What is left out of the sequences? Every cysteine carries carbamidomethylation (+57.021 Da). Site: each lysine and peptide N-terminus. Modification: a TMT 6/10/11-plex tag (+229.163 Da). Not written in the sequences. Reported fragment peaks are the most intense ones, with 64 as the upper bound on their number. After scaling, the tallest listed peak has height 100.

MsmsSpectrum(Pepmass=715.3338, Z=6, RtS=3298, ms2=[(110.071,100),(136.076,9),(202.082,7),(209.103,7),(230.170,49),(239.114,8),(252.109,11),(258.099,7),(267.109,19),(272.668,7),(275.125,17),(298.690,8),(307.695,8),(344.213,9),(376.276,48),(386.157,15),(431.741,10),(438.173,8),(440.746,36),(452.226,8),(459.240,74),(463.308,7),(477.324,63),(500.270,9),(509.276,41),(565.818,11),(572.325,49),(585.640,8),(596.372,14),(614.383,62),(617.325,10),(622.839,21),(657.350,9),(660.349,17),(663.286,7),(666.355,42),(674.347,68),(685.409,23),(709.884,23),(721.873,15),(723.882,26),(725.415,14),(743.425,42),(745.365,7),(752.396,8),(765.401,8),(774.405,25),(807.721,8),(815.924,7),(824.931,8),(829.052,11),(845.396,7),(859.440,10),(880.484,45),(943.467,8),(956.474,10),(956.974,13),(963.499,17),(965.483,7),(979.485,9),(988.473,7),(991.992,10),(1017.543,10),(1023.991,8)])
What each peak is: 376.276 y1, 477.324 y2, 614.383 y3, 307.695 y3 2+, 743.425 y4, 880.484 y5, 440.746 y5 2+, 1017.543 y6, 509.276 y6 2+, 565.818 y7 2+, 622.839 y8 2+, 666.355 y9 2+, 344.213 b1, 459.240 b2, 572.325 b3, 685.409 b4, 963.499 b6, 617.325 b8 2+, 674.347 b9 2+, 723.882 b10 2+, 774.405 b11 2+, 824.931 b12 2+, 596.372 y3-H2O, 298.690 y3-H2O 2+, 725.415 y4-H2O, 431.741 y5-H2O 2+, 500.270 y6-H2O 2+, 657.350 y9-H2O 2+, 721.873 y10-NH3 2+, 765.401 b11-H2O 2+, 815.924 b12-H2O 2+, 859.440 b13-H3PO4 2+, 202.082 int SN, 209.103 int AH, 239.114 int HT, 252.109 int HN, 267.109 int HE, 275.125 int HH, 438.173 int HNAD, 452.226 int SNIH, 110.071 immonium H, 136.076 immonium Y, 230.170 whole tag
Top hit: NDIIYDRNNVTTS(+79.97)M(+15.99)EAHNADNNQSNIHHEHTK - 45%; or NDIIYDRNNVTT(+79.97)SM(+15.99)EAHNADNNQSNIHHEHTK - 25%; or NDIIYDRNNVTTSM(+15.99)EAHNADNNQS(+79.97)NIHHEHTK - 20%; or NDIIYDRNNVT(+79.97)TSM(+15.99)EAHNADNNQSNIHHEHTK - 5%
Taxon: Plasmodium falciparum

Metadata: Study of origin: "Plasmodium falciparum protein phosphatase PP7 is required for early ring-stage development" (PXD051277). Taxonomy: Plasmodium falciparum 3D7. Experimental condition: strain: 3D7 DiCre PP7-HA:loxP; material: schizonts (saponin-lysed parasite pellet); medium: RPMI 1640 with Albumax II in human erythrocytes; extract: SMOAC phosphopeptide enrichment, basic reversed-phase fractionation; tmt channels: vehicle (DMSO) vs rapamycin-induced PP7 disruption, 5 each; fraction: fraction 4. Proteins were subjected to digestion with trypsin. Spectra from Orbitrap Eclipse, fragmentation method HCD.